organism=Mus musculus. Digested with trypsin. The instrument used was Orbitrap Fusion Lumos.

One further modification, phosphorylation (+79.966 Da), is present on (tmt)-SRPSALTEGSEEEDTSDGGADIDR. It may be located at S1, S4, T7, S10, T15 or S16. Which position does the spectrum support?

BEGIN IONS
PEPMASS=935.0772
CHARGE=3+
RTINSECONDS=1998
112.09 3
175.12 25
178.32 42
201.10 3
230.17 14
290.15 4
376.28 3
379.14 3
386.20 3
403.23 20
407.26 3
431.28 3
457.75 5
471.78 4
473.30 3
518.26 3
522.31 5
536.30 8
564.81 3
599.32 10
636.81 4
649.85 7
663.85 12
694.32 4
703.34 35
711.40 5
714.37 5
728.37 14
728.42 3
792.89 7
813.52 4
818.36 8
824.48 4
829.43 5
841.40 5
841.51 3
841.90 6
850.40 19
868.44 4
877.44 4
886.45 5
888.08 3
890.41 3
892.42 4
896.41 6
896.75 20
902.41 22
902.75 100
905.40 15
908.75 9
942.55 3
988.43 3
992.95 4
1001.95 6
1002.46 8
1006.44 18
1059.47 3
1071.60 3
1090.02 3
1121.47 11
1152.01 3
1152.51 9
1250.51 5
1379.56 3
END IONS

Take b7++ at 471.78, b8++ at 536.30 and b8 at 1071.60: this evidence fits S10 and not T7. Placement on S10 fits y10 at 1006.44, y11 at 1121.47 and y12 at 1250.51; placement on T15 does not. The fragment evidence, b7++ at 471.78, b8++ at 536.30 and b8 at 1071.60, agrees with S10 but not with S4. The location is S10: (tmt)-SRPSALTEGS(ph)EEEDTSDGGADIDR.

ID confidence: 0.99
Identified fragments:
* 112.09 = R-NH3 immonium
* 175.12 = y1
* 230.17 = whole tag
* 290.15 = y2
* 386.20 = y3-NH3
* 403.23 = y3
* 471.78 = b7++
* 473.30 = b2
* 518.26 = y4
* 536.30 = b8++
* 564.81 = b9++
* 599.32 = b10-H3PO4++
* 663.85 = b11-H3PO4++
* 703.34 = y7
* 711.40 = b5-NH3
* 728.37 = b12-H3PO4++
* 792.89 = b13-H3PO4++
* 813.52 = a6
* 818.36 = y8
* 824.48 = b6-NH3
* 841.51 = b6
* 850.40 = b14-H3PO4++
* 902.41 = parent-H3PO4+++
* 905.40 = y9
* 942.55 = b7
* 988.43 = y10-H2O
* 1001.95 = b17-H3PO4++
* 1002.46 = b17-H3PO4++ isotope
* 1006.44 = y10
* 1071.60 = b8
* 1121.47 = y11
* 1152.01 = b21-H3PO4++
* 1152.51 = b21-H3PO4++ isotope
* 1250.51 = y12
* 1379.56 = y13